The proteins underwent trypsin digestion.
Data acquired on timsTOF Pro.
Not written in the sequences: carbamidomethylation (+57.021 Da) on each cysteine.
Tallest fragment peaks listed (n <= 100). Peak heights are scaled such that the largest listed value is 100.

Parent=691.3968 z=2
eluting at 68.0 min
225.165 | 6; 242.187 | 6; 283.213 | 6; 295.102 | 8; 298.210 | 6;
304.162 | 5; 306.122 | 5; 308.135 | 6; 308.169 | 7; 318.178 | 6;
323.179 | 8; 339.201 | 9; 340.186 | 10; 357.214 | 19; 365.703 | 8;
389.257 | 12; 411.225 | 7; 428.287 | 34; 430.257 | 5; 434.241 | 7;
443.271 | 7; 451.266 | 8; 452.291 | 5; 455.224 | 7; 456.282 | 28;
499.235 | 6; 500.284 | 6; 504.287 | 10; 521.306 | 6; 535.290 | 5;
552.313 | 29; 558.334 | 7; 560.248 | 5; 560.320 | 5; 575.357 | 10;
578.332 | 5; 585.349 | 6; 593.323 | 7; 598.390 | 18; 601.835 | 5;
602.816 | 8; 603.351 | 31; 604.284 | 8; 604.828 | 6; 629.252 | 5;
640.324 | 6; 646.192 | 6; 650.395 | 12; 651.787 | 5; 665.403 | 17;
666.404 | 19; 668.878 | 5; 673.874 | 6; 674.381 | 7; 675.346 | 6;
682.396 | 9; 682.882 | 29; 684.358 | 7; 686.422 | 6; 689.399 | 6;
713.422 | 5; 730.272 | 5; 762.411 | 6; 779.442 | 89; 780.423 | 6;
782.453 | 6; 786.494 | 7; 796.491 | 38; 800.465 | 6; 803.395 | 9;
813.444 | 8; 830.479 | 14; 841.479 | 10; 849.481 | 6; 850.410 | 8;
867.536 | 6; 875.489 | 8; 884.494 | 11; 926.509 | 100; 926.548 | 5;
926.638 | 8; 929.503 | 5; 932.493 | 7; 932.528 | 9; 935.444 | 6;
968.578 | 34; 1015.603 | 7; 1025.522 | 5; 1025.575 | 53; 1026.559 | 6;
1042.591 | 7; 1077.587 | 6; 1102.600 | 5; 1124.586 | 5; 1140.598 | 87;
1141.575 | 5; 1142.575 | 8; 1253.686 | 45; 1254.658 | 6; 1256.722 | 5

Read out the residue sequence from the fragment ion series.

Precursor at m/z 691.3968 and 2+, hence neutral mass 1380.779 Da.

y ladder (C-terminus first), start = water + proton (19.018):
y? 451.266: +432.248 = a gap (residues unknown)
y? 552.313: +101.047 = T
y? 665.403: +113.090 = L/I
y? 779.442: +114.039 = N
y? 926.509: +147.067 = F
y? 1025.575: +99.066 = V
y? 1140.598: +115.023 = D
y? 1253.686: +113.088 = L/I
From the last y ion up to MH+: 128.10 = K

Reading the b ions from the N-terminus, with a proton (1.007) as the start:
b2 242.187: +241.180 = maybe K + L/I; order not shown
b3 357.214: +115.027 = D
b4 456.282: +99.068 = V
b5 603.351: +147.069 = F
b7 830.479: +227.128 = maybe A + R, or L/I + N, or Q + V; order not shown

What the steps support is KLDVFNLT[432.248]; they leave the rest open. I and L are not distinguished.

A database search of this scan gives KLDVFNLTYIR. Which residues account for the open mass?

Gap 432.248 -> YIR (432.249)
The whole peptide comes to 1380.777 Da, against 1380.779 measured.

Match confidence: confident, 99%
Interpreted peaks: y3 451.27, y4 552.31, y5 665.40, y6 779.44, y7 926.51, y8 1025.58, y9 1140.60, y10 1253.69, b2 242.19, b3 357.21, b4 456.28, b5 603.35, b7 830.48, y3-NH3 434.24, y4-NH3 535.29, y6-NH3 762.41, y8-H2O(2+) 504.29, b3-H2O 339.20, b3-NH3 340.19, b5-H2O 585.35, b7-NH3 813.44, a4 428.29, a5 575.36, p-H2O(2+) 682.40, p-NH3(2+) 682.88